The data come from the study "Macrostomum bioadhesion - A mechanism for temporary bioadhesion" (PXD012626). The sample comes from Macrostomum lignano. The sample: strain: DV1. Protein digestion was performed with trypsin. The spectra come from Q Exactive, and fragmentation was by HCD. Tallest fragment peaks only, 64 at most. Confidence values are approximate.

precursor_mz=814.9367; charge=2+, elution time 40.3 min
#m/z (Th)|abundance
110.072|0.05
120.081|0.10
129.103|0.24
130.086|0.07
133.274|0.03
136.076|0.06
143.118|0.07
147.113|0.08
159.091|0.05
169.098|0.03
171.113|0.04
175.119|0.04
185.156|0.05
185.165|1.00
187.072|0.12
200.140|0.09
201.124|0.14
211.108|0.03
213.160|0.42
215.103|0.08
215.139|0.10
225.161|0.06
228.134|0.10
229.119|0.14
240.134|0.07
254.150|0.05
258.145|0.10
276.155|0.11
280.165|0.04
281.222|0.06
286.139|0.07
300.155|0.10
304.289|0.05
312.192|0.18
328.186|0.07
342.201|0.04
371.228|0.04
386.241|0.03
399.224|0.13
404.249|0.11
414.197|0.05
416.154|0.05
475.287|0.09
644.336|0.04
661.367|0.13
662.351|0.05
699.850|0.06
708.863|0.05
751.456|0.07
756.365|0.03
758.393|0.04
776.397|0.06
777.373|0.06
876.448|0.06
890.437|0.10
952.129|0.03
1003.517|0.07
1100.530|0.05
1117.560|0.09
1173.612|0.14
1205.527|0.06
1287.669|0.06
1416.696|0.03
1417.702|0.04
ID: IVEGLNLNDWAKEK
Certainty: confident, 99%
Modified residues: none
Molecular formula: C73H117N19O23
Calculated mass: 1627.8570 Da
Error: +1.2 ppm
Matched intensity: 73%
Backbone bonds with an ion: 13 of 13
Observed mass: 1627.859 Da
Order taken from the database: none
Peak annotations: 185.165: a_2 | 213.160: b_2 | 129.103: y_1-H2O | 201.124: internal VE-CO | 229.119: internal VE | 399.224: b_4 | 661.367: y_5 | 187.072: internal EG | 404.249: y_3 | 276.155: y_2 | 258.145: y_2-H2O | 228.134: internal LN | 890.437: y_7 | 300.155: internal EGL | 475.287: y_4 | 1117.560: y_9 | 200.140: internal AK | 147.113: y_1 | 130.086: y_1-NH3 | 286.139: internal VEG | 1003.517: y_8 | 143.118: internal GL-CO | 776.397: y_6 | 1287.669: y_11 | 699.850: y_12-H2O^2 | 159.091: imm(W) | 1100.530: y_9-NH3 | 414.197: internal EGLN | 708.863: y_12^2 | 416.154: internal NDW | 371.228: a_4 | 1417.702: y_12 iso1 | 342.201: b_3 | 644.336: y_11^2 | 171.113: internal GL | 758.393: y_13^2 | 1416.696: y_12 | 386.241: y_3-H2O | 211.108: internal VE-H2O